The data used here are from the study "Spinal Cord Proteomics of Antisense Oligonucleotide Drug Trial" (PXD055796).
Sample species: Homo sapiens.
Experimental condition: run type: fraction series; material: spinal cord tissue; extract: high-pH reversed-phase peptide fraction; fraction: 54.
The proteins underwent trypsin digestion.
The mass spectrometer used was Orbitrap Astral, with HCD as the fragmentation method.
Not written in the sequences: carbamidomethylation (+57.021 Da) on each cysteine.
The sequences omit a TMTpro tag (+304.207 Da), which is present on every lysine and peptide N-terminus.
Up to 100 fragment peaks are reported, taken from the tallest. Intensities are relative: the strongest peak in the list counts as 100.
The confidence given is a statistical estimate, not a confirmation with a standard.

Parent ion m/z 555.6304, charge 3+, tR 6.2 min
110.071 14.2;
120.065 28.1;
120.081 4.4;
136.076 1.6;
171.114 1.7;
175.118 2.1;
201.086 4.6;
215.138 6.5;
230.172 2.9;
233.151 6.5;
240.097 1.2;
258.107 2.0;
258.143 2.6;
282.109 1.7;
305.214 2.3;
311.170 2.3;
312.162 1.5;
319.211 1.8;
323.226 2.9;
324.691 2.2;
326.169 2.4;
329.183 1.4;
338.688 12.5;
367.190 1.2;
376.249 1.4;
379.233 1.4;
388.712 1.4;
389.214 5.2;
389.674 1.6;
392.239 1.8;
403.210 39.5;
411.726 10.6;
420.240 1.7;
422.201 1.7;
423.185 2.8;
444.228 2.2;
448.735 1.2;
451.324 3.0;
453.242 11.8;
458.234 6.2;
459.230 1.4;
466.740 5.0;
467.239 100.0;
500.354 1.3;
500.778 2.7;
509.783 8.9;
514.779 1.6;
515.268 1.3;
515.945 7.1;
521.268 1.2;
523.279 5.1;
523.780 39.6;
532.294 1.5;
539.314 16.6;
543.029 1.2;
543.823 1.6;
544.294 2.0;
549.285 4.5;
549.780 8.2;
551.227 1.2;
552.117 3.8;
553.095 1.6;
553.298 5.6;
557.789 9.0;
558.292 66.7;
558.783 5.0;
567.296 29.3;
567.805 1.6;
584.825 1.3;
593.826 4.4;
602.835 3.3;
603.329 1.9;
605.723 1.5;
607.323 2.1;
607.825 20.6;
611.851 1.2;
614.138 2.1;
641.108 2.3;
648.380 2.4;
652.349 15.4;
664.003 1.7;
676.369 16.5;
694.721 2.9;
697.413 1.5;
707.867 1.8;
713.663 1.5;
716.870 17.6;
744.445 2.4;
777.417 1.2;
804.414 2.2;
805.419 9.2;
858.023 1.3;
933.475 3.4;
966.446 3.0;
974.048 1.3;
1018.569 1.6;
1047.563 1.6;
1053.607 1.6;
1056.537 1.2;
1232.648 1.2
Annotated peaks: y1 = 120.065 | y2 = 233.151 | y5 = 532.294 | b1 = 376.249 | b2 = 539.314 | b3 = 676.369 | b3++ = 338.688 | b4 = 805.419 | b4++ = 403.210 | b5 = 933.475 | b5++ = 467.239 | b6++ = 523.780 | b7++ = 567.296 | b8 = 1232.648 | b9++ = 652.349 | b10++ = 716.870 | y2-H2O = 215.138 | b5-H2O++ = 458.234 | b6-H2O++ = 514.779 | b6-NH3++ = 515.268 | b7-H2O++ = 558.292 | b7-NH3++ = 558.783 | b8-H2O++ = 607.825 | b10-H2O++ = 707.867 | a3 = 648.380 | a4 = 777.417 | VA internal = 171.114 | AE internal = 201.086 | EQ-H2O internal = 240.097 | EQ internal = 258.107 | SVA internal = 258.143 | QLS-H2O internal = 311.170 | QLS internal = 329.183 | imm H = 110.071 | imm Y = 136.076 | intact tag = 305.214
Matches: {"AYHEQLSVAEIT": "confident, 99%"}
Mods: only the fixed ones; Calculated monoisotopic mass: 1663.8742 Da; Precursor error: -2.9 ppm; Matched intensity: 72%; Bond coverage: 11 of 11; Precursor neutral mass: 1663.869 Da; Order not shown by the fragments: none